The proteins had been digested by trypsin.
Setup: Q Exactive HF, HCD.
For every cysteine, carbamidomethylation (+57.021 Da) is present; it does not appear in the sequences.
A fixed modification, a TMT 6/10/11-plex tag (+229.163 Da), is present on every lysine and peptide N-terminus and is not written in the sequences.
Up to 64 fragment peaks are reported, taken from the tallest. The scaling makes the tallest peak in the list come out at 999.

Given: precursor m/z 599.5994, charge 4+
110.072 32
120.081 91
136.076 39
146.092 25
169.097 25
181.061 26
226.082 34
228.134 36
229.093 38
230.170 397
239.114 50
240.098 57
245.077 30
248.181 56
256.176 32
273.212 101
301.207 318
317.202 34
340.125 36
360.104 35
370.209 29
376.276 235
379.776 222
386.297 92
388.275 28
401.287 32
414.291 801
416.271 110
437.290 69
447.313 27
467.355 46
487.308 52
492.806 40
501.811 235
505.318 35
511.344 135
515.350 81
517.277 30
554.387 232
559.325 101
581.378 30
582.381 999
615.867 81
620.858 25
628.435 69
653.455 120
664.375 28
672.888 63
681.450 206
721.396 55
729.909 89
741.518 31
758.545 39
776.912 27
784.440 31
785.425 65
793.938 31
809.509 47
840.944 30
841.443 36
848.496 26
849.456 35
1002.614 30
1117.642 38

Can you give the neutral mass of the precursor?
2394.368 Da, calculated as (m/z − 1.00728) × 4.

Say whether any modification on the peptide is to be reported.
Nope.

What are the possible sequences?
1. ALPAVQQNNLDEDLIRK (prob. 0.99)

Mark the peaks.
582.38 [b4], 414.29 [b2], 230.17 [cleaved tag], 301.21 [b1], 376.28 [y1], 501.81 [y6^2+], 554.39 [a4], 379.78 [y4^2+], 681.45 [b5], 511.34 [b3], 653.46 [a5], 559.33 [y7^2+], 273.21 [a1], 386.30 [a2], 729.91 [y10^2+], 515.35 [y2-NH3], 615.87 [y8^2+], 437.29 [y5^2+], 628.44 [y3-NH3], 785.43 [y11-NH3^2+], 672.89 [y9^2+], 721.40 [y10-NH3^2+], 809.51 [b6], 492.81 [y6-H2O^2+], 758.55 [y4], 229.09 [internal NN], 1117.64 [y7], 228.13 [internal VQ], 849.46 [y12-NH3^2+], 360.10 [internal DED], 741.52 [y4-NH3], 793.94 [y11^2+], 1002.61 [y6], 245.08 [internal DE], 664.38 [y9-NH3^2+], 169.10 [internal PA]

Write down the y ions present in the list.
y1, y4, y5, y6, y7, y8, y9, y10 and y11.

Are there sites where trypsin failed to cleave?
1, after R16.

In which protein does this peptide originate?
Ubiquitin-like modifier-activating enzyme 1 (UBA1, P22314), residues 369 to 385.

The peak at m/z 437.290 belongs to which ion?
The peak at m/z 437.290 belongs to y5^2+, i.e. the last 5 residues (DLIRK), charge 2+.